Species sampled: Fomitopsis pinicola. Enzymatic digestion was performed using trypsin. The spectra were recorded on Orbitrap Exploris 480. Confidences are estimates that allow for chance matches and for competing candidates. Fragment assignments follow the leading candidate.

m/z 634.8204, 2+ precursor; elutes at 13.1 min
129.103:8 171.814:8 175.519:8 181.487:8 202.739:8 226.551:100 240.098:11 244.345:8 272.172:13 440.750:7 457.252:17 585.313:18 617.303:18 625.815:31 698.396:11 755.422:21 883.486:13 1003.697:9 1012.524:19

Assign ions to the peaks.
272.172 y(2) | 457.252 y(4) | 585.313 y(5) | 698.396 y(6) | 755.422 y(7) | 883.486 y(8) | 1012.524 y(9) | 240.098 b(2)-NH3 | 625.815 precursor-H2O++

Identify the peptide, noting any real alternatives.
QQEQGLQGQPR
Certainty: 99%